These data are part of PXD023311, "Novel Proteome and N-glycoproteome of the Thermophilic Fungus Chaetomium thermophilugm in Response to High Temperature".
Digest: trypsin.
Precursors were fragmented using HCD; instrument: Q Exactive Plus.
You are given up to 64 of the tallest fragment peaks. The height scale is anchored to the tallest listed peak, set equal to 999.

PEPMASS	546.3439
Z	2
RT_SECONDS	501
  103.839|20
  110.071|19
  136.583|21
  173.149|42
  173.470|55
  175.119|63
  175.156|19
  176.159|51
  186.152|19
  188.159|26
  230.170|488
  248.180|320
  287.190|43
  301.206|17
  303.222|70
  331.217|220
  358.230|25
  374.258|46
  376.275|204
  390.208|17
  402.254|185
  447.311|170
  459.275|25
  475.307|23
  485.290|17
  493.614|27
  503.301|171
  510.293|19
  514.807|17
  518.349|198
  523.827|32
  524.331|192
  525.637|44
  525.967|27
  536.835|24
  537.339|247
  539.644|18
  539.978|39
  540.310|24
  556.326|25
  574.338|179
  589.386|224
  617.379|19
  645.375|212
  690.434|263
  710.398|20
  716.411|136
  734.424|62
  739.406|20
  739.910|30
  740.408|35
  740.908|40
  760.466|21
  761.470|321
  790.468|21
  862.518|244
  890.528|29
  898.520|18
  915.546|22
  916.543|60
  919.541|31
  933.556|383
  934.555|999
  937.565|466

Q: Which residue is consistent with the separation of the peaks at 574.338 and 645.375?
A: The spacing comes out at 71.037. That corresponds to alanine (A), residue mass 71.037.

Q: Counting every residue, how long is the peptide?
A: It contains 7 residues.

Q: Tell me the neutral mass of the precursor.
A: (m/z − 1.00728) × 2 = 1090.673 Da.

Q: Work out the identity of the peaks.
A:
  230.170 cleaved tag
  303.222 a1
  331.217 b1
  374.258 a2
  376.275 y1
  402.254 b2
  447.311 y2
  475.307 a3
  485.290 b3-H2O
  503.301 b3
  518.349 y3
  537.339 precursor-H2O 2+
  556.326 b4-H2O
  574.338 b4
  589.386 y4
  617.379 a5
  645.375 b5
  690.434 y5
  716.411 b6
  761.470 y6

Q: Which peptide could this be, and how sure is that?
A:
- (+229.16)-TATAAAK(+229.16) - very strong, 99%

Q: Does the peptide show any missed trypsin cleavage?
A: There are none.

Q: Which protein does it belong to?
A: Small glutamine-rich tetratricopeptide repeat-containing protein 2-like protein (CTHT_0031300, G0S4K2, Chaetomium thermophilum), residues 76 to 82.

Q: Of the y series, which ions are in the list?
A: y1, y2, y3, y4, y5 and y6.